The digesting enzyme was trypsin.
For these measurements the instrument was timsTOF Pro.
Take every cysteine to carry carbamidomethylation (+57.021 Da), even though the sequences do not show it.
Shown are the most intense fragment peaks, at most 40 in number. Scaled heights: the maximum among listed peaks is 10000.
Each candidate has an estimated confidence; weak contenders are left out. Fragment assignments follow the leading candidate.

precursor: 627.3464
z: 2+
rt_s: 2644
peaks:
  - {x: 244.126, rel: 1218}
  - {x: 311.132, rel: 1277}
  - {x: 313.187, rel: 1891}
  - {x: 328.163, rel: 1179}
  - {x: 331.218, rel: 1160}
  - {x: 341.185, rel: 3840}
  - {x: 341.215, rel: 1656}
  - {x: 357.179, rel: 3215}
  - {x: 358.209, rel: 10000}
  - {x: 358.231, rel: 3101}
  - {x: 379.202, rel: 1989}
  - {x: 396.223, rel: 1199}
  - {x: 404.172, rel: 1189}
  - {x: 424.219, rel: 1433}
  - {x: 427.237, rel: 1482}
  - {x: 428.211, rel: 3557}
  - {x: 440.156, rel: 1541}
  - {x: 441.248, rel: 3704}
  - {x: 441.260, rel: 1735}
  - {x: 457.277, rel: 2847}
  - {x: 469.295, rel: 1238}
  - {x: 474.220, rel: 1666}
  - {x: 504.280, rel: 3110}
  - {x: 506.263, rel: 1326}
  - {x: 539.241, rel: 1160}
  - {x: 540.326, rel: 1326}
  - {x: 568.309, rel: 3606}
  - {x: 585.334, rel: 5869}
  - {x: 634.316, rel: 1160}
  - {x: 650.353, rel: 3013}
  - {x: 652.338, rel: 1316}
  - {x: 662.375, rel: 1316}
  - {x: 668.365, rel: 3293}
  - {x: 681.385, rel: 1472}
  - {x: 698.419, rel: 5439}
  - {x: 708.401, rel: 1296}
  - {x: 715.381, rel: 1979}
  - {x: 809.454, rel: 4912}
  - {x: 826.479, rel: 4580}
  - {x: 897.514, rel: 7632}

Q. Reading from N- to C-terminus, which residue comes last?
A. K, lysine.

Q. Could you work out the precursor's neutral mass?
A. 1252.678 Da [(m/z − 1.00728) × 2].

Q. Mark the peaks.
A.
* 244.13 = y2-NH3+
* 313.19 = LQA internal
* 328.16 = QAQ internal
* 341.19 = y3-NH3+
* 357.18 = b3+
* 358.21 = y3+
* 428.21 = b4+
* 441.25 = LQAQ internal
* 457.28 = y4+
* 539.24 = b5-NH3+
* 568.31 = y5-NH3+
* 585.33 = y5+
* 698.42 = y6+
* 809.45 = y7-NH3+
* 826.48 = y7+
* 897.51 = y8+

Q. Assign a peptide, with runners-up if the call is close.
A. DLQAQIQVPNK, near certain, 99%

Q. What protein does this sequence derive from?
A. Transketolase (tktb, A0A8C9ZAL0, Sander lucioperca), residues 298 to 308.

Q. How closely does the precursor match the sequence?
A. Since the calculated m/z is 627.3461, the error works out to +0.6 ppm.